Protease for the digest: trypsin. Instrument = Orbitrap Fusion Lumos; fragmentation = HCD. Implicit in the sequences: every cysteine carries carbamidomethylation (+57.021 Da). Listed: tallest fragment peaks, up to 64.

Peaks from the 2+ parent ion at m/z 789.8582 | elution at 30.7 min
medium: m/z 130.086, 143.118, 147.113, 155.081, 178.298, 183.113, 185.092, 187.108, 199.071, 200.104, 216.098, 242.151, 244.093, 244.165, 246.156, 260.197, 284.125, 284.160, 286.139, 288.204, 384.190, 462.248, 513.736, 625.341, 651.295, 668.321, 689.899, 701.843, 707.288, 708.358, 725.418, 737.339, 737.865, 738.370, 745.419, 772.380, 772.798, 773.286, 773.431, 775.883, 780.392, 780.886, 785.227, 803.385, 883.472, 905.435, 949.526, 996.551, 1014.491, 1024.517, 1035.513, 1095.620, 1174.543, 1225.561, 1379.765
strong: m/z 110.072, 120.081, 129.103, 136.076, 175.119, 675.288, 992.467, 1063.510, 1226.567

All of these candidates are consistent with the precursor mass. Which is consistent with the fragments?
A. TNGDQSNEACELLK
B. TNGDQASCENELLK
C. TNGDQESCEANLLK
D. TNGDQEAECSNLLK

Answer: B

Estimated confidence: 99%
Peak assignments: 129.103 [y1-H2O], 992.467 [y8], 1063.510 [y9], 147.113 [y1], 199.071 [b2-NH3], 905.435 [y7], 130.086 [y1-NH3], 260.197 [y2], 745.419 [y6], 216.098 [b2], 1174.543 [y10-NH3]